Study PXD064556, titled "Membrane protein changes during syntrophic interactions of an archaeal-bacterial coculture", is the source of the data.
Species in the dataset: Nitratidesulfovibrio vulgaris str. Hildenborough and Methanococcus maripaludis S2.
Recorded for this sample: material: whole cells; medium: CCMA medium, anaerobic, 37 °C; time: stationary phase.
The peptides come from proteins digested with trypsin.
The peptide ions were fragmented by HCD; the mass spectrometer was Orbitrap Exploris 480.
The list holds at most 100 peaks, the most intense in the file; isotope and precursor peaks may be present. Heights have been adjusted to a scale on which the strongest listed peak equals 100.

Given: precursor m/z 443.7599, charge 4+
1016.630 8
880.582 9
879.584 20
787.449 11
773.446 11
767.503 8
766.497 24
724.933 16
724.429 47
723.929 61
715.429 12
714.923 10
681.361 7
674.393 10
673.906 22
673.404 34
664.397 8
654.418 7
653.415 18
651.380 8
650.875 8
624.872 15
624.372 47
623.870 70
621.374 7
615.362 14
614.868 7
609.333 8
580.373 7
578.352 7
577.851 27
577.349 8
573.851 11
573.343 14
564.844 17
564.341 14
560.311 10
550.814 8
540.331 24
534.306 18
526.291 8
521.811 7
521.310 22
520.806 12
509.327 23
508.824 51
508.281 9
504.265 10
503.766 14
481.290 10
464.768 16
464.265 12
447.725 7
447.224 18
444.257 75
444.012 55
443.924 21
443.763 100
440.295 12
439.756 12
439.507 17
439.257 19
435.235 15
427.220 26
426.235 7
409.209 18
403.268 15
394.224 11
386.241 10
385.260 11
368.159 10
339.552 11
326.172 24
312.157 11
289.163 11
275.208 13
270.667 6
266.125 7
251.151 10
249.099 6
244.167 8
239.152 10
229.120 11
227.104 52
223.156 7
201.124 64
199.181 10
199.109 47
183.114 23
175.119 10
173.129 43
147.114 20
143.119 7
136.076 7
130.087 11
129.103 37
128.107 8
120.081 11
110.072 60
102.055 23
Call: PEVTVTEHLLLHQKK
Estimated confidence: 99%
Cleavages seen: 13 of 14 | Species: Nitratidesulfovibrio vulgaris | Neutral mass: 1771.010 Da | Residues the ladder does not order: P1-E2
Assignments: {"147.114": "y1", "275.208": "y2", "403.268": "y3", "540.331": "y4", "270.667": "y4 2+", "653.415": "y5", "766.497": "y6", "879.584": "y7", "440.295": "y7 2+", "508.824": "y8 2+", "339.552": "y8 3+", "573.343": "y9 2+", "623.870": "y10 2+", "673.404": "y11 2+", "723.929": "y12 2+", "227.104": "b2", "326.172": "b3", "427.220": "b4", "526.291": "b5", "447.224": "b8 2+", "503.766": "b9 2+", "560.311": "b10 2+", "129.103": "y1-H2O", "130.087": "y1-NH3", "385.260": "y3-H2O", "386.241": "y3-NH3", "564.341": "y9-H2O 2+", "614.868": "y10-H2O 2+", "615.362": "y10-NH3 2+", "664.397": "y11-H2O 2+", "714.923": "y12-H2O 2+", "409.209": "b4-H2O", "508.281": "b5-H2O", "609.333": "b6-H2O", "199.109": "a2", "439.257": "precursor-H2O 4+", "439.507": "precursor-NH3 4+", "173.129": "internal-VT-CO", "183.114": "internal-VT-H2O", "201.124": "internal-VT", "223.156": "internal-HL-CO", "229.120": "internal-EV", "251.151": "internal-HL", "266.125": "internal-HQ", "368.159": "internal-TEH", "394.224": "internal-HQK", "102.055": "Imm-E", "110.072": "Imm-H", "439.756": "precursor-NH3 4+ M+1", "447.725": "b8 2+ M+1", "504.265": "b9 2+ M+1", "509.327": "y8 2+ M+1", "564.844": "y9-H2O 2+ M+1", "624.372": "y10 2+ M+1", "624.872": "y10 2+ M+2", "654.418": "y5 M+1", "673.906": "y11 2+ M+1", "715.429": "y12-H2O 2+ M+1", "724.429": "y12 2+ M+1", "724.933": "y12 2+ M+2", "767.503": "y6 M+1", "880.582": "y7 M+1"}